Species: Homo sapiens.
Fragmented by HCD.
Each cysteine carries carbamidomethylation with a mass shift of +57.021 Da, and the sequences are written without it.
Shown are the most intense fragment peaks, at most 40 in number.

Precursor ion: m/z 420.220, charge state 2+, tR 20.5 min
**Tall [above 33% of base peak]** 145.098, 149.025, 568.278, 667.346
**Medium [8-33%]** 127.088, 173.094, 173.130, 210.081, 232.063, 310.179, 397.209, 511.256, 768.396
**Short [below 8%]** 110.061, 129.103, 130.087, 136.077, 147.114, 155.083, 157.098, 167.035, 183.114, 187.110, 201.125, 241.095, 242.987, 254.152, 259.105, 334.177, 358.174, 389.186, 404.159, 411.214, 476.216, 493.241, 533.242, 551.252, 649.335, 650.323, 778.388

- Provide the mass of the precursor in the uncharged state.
  838.425 Da = 2 × (m/z − 1.00728).

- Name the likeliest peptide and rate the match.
  1) ATVGNSYK: 0.99

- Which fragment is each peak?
  147.114 = y1, 310.179 = y2, 397.209 = y3, 511.256 = y4, 568.278 = y5, 667.346 = y6, 334.177 = y6++, 768.396 = y7, 173.094 = b2, 129.103 = y1-H2O, 130.087 = y1-NH3, 493.241 = y4-H2O, 551.252 = y5-NH3, 649.335 = y6-H2O, 650.323 = y6-NH3, 155.083 = b2-H2O, 254.152 = b3-H2O, 145.098 = a2, 411.214 = prec-H2O++, 157.098 = int. VG, 173.130 = int. TV-CO, 183.114 = int. TV-H2O, 201.125 = int. TV, 241.095 = int. GNS-H2O, 259.105 = int. GNS, 358.174 = int. VGNS, 136.077 = immonium Y